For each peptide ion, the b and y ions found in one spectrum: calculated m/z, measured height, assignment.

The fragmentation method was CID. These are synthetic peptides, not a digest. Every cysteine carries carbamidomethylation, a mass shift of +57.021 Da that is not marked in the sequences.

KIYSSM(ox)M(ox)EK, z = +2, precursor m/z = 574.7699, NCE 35
```
#1 242.186[115] = b2
#2 405.250[77] = b3
#3 423.191[38] = y3
#4 501.717[77] = b8++
#5 510.722[384] = y8++
#6 657.258[115] = y5
#7 726.349[77] = b6
#8 744.290[269] = y6
#9 907.354[999] = y7
#10 1002.427[115] = b8
#11 1020.438[577] = y8
```

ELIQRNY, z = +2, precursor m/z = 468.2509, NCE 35
```
#1 182.081[180] = y1
#2 243.134[260] = b2
#3 290.646[30] = y4++
#4 296.124[120] = y2
#5 347.188[480] = y5++
#6 356.218[120] = b3
#7 377.714[90] = b6++
#8 403.730[70] = y6++
#9 452.225[989] = y3
#10 484.277[40] = b4
#11 580.284[999] = y4
#12 640.378[70] = b5
#13 693.368[390] = y5
#14 754.421[90] = b6
#15 806.452[20] = y6
```

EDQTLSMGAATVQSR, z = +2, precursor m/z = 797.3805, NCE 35
```
#1 262.151[40] = y2
#2 373.135[50] = b3
#3 390.210[230] = y3
#4 395.214[10] = y8++
#5 474.183[30] = b4
#6 489.278[240] = y4
#7 504.251[40] = y10++
#8 560.793[20] = y11++
#9 587.267[170] = b5
#10 590.326[430] = y5
#11 611.316[50] = y12++
#12 661.363[450] = y6
#13 674.299[120] = b6
#14 675.346[120] = y13++
#15 732.400[190] = y7
#16 789.421[699] = y8
#17 805.340[20] = b7
#18 862.361[40] = b8
#19 920.462[360] = y9
#20 933.398[140] = b9
#21 1004.435[160] = b10
#22 1007.494[999] = y10
#23 1105.483[120] = b11
#24 1120.578[140] = y11
#25 1204.551[90] = b12
#26 1221.626[130] = y12
#27 1332.610[60] = b13
#28 1349.684[10] = y13
#29 1419.642[20] = b14
```

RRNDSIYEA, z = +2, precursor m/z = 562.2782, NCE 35
```
#1 219.098[30] = y2
#2 271.643[500] = b4++
#3 313.210[100] = b2
#4 315.159[70] = b5++
#5 371.701[80] = b6++
#6 382.161[150] = y3
#7 427.252[40] = b3
#8 453.233[280] = b7++
#9 484.228[20] = y8++
#10 495.245[50] = y4
#11 517.754[999] = b8++
#12 542.279[559] = b4
#13 582.277[80] = y5
#14 697.304[20] = y6
#15 742.395[10] = b6
#16 811.347[30] = y7
#17 905.459[10] = b7
```

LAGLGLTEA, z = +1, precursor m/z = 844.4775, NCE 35
```
#1 320.145[20] = y3
#2 355.234[30] = b4
#3 412.255[140] = b5
#4 433.229[10] = y4
#5 490.251[80] = y5
#6 525.340[370] = b6
#7 603.335[80] = y6
#8 626.387[250] = b7
#9 660.356[360] = y7
#10 731.393[40] = y8
#11 755.430[999] = b8
```

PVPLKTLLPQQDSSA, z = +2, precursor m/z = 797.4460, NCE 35
```
#1 507.205[20] = y5
#2 535.360[20] = b5
#3 636.408[10] = b6
#4 699.385[999] = y13++
#5 709.406[20] = b13++
#6 732.316[849] = y7
#7 749.492[110] = b7
#8 752.922[20] = b14++
#9 845.400[170] = y8
#10 862.576[679] = b8
#11 958.484[20] = y9
#12 959.629[20] = b9
#13 1059.532[30] = y10
#14 1087.687[20] = b10
#15 1187.627[30] = y11
#16 1397.763[110] = y13
```

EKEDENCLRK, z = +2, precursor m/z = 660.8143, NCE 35
```
#1 258.145[73] = b2
#2 303.214[29] = y2
#3 345.689[29] = y5++
#4 373.154[59] = b6++
#5 387.187[132] = b3
#6 410.211[44] = y6++
#7 416.298[118] = y3
#8 467.724[103] = y7++
#9 502.214[235] = b4
#10 532.245[411] = y8++
#11 576.329[103] = y4
#12 587.761[735] = b9++
#13 596.293[999] = y9++
#14 631.257[191] = b5
#15 690.372[235] = y5
#16 745.300[29] = b6
#17 819.414[749] = y6
#18 905.331[15] = b7
#19 934.441[338] = y7
#20 1018.415[73] = b8
#21 1063.484[382] = y8
#22 1174.516[73] = b9
```

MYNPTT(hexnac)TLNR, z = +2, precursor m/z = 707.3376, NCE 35
```
#1 289.162[30] = y2
#2 295.111[290] = b2
#3 402.246[60] = y3
#4 409.154[490] = b3
#5 503.294[70] = y4
#6 506.207[30] = b4
#7 560.286[240] = y8++
#8 641.817[40] = y9++
#9 807.421[60] = y5
#10 908.468[40] = y6
#11 1005.521[999] = y7
#12 1119.564[320] = y8
#13 1239.556[30] = b9
```